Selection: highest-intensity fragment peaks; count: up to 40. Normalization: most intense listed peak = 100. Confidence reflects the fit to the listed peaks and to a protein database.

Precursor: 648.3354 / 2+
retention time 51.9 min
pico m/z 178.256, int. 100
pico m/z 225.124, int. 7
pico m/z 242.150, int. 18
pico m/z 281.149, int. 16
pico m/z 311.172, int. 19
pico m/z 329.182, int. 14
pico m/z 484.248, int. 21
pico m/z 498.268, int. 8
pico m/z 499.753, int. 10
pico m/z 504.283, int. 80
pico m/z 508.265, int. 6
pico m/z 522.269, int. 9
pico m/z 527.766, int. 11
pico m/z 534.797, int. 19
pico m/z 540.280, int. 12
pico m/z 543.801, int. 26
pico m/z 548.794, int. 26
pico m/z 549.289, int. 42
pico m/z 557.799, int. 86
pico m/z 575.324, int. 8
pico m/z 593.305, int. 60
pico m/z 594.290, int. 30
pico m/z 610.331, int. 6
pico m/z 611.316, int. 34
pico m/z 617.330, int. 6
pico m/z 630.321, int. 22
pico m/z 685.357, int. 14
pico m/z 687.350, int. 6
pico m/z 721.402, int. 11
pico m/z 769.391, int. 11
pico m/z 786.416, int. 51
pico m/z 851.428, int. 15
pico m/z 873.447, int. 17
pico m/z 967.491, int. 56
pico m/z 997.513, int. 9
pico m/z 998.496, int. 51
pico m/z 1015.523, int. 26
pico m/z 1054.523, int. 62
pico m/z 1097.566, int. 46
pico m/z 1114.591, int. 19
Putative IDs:
* QLSPNAKEFVY (99%)
Modified residues: none; Elemental formula: C60H90N14O18; Monoisotopic mass: 1294.6558 Da; Share of listed intensity explained: 75%; Backbone bonds with an ion: 6 of 10; From protein: Protein Tob2 (TOB2, Q14106); Location: 252-262
Ions assigned:
pico m/z 178.256, int. 100 "?"
pico m/z 225.124, int. 7 "b2-NH3"
pico m/z 242.150, int. 18 "b2"
pico m/z 281.149, int. 16 "y2"
pico m/z 311.172, int. 19 "b3-H2O"
pico m/z 329.182, int. 14 "b3"
pico m/z 484.248, int. 21 "y8 2+"
pico m/z 498.268, int. 8 "?"
pico m/z 499.753, int. 10 "b9-NH3 2+"
pico m/z 504.283, int. 80 "internal-KEFV"
pico m/z 508.265, int. 6 "b9 2+"
pico m/z 522.269, int. 9 "b5-H2O"
pico m/z 527.766, int. 11 "y9 2+"
pico m/z 534.797, int. 19 "?"
pico m/z 540.280, int. 12 "b5"
pico m/z 543.801, int. 26 "?"
pico m/z 548.794, int. 26 "b10-H2O 2+"
pico m/z 549.289, int. 42 "b10-NH3 2+"
pico m/z 557.799, int. 86 "b10 2+"
pico m/z 575.324, int. 8 "?"
pico m/z 593.305, int. 60 "b6-H2O"
pico m/z 594.290, int. 30 "b6-NH3"
pico m/z 610.331, int. 6 "?"
pico m/z 611.316, int. 34 "b6"
pico m/z 617.330, int. 6 "?"
pico m/z 630.321, int. 22 "?"
pico m/z 685.357, int. 14 "y5"
pico m/z 687.350, int. 6 "internal-PNAKEF"
pico m/z 721.402, int. 11 "b7-H2O"
pico m/z 769.391, int. 11 "?"
pico m/z 786.416, int. 51 "?"
pico m/z 851.428, int. 15 "b8-NH3"
pico m/z 873.447, int. 17 "?"
pico m/z 967.491, int. 56 "y8"
pico m/z 997.513, int. 9 "b9-H2O"
pico m/z 998.496, int. 51 "b9-NH3"
pico m/z 1015.523, int. 26 "b9"
pico m/z 1054.523, int. 62 "y9"
pico m/z 1097.566, int. 46 "b10-NH3"
pico m/z 1114.591, int. 19 "b10"

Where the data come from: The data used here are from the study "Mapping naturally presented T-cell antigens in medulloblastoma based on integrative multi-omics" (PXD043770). The sample derives from Homo sapiens. Tissue lysed in CHAPS buffer; HLA-I (W6/32) and HLA-II (Tü39/L243) immunoaffinity purification, TFA elution, ultrafiltration; some ZipTip C18 desalted, others direct injection; label-free DDA on Orbitrap Fusion Lumos. Conditions of this sample: material: brain tumor tissue; clinical group: medulloblastoma; extract: HLA class I immunoprecipitation (W6/32). The analysis was done without digesting the sample with a protease. Acquired on Orbitrap Fusion Lumos with CID.